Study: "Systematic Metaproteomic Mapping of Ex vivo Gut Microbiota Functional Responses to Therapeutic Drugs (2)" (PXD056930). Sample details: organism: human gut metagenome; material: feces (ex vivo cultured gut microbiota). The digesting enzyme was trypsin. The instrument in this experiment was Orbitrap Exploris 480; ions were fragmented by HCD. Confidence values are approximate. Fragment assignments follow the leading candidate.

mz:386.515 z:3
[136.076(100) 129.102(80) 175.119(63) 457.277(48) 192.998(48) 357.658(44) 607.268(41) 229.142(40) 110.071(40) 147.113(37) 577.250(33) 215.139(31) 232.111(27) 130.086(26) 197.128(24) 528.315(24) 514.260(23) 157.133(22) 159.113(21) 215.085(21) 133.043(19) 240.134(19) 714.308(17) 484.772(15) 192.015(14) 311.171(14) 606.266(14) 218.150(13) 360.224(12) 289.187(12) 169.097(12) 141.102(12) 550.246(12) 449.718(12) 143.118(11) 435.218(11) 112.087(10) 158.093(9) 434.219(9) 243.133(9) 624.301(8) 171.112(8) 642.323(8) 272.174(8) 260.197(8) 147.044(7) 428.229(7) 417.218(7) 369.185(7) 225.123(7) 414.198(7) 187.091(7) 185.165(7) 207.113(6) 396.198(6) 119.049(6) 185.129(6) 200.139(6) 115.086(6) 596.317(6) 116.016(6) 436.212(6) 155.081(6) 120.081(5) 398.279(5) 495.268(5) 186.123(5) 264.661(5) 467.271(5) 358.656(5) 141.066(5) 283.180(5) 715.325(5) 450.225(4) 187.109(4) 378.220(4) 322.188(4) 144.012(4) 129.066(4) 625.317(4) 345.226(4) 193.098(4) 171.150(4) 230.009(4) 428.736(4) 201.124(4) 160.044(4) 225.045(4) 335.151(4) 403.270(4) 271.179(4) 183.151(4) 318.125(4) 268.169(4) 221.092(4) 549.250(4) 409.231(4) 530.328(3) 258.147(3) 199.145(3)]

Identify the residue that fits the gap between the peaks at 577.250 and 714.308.
The gap is 137.058, which matches histidine (H), residue mass 137.059.

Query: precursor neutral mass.
1156.523 Da, obtained as 3 × (m/z − 1.00728).

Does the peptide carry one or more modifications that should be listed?
Yes. Modification(s): carbamidomethylation on C1 and carbamidomethylation on C6.

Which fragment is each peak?
y1 +R 175.119; y3 +NQ 417.218; y4 +C(cam) 577.250; y5 +H 714.308; y5(2+) 357.658; y6(2+) +L 414.198; y7(2+) +A 449.718; y1-17 158.093; a1 133.043; a2 232.111; int ALH 322.188; H immonium 110.071; R-17 immonium 112.087

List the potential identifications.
{"C(cam)VALHC(cam)NQR": "very strong, 99%"}